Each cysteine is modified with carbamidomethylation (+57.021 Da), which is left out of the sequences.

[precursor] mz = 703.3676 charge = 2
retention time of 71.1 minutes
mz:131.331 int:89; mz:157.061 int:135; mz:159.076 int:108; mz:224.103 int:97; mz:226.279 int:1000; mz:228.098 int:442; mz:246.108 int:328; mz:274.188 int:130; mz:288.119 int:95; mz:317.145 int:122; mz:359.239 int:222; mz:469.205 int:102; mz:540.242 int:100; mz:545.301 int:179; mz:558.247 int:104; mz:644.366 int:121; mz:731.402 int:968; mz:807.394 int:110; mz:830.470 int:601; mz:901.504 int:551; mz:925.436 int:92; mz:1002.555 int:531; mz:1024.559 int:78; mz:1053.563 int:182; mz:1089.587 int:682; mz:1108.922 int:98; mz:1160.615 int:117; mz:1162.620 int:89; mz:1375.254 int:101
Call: SSAASTAVSVADAIR [0.99]
Modified residues: none; Molecular formula: C57H100N18O23; Precursor mass error: -0.2 ppm; Bonds covered: 9 of 14; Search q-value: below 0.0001; From protein: malate dehydrogenase (NADP(+)) (NADP-mdh, Q9FNS5)
Assignments:
  157.061 b2-18
  159.076 internal-SA
  228.098 b3-18
  246.108 b3
  317.145 b4
  359.239 y3
  545.301 y5
  558.247 b7-18
  644.366 y6
  731.402 y7
  830.470 y8
  901.504 y9
  1002.555 y10
  1089.587 y11
  1160.615 y12

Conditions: Species in the dataset: Synechocystis sp. PCC 6803 and Chlamydomonas reinhardtii. The sample: extract: co-immunoprecipitation eluate, in-gel trypsin digest. Digestion: trypsin. The fragments were produced by HCD.